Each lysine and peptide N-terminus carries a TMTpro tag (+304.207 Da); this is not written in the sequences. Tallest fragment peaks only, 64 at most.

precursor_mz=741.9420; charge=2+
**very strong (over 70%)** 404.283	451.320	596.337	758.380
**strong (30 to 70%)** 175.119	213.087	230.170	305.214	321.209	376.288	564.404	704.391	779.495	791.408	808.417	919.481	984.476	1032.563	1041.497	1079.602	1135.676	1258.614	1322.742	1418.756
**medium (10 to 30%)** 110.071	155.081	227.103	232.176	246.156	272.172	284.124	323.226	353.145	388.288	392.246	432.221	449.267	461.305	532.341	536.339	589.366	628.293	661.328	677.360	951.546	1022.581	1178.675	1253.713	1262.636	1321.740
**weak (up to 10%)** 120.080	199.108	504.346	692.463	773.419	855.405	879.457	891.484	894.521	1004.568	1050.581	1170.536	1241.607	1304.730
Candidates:
1. VGAGDSQLK - 99%
Elemental formula: C52[13C]14H113N13[15N]4O20 | Calculated mass: 1481.8699 Da | Intensity explained: 38% | Bonds covered: 8 of 8 | Source protein: DNA mismatch repair protein Msh2 (Msh2, P43247) | Residues the ladder does not order: none
Explained peaks: 305.214 is tag ion, 376.288 is a1, 404.283 is b1, 451.320 is y1, 461.305 is b2, 504.346 is a3, 532.341 is b3, 564.404 is y2, 589.366 is b4, 692.463 is y3, 704.391 is b5, 773.419 is b6-H2O, 779.495 is y4, 891.484 is a7, 894.521 is y5, 919.481 is b7, 951.546 is y6, 1004.568 is y7-H2O, 1022.581 is y7, 1032.563 is b8, 1079.602 is y8

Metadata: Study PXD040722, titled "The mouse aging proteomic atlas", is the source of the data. The specimen is from Mus musculus. Conditions of this sample: strain: C57BL/6J; genotype: wild type; mixed in run: ages 6, 15, 24 and 30 months. Digestion of the proteins employed trypsin. Spectrometer: Orbitrap Fusion Lumos.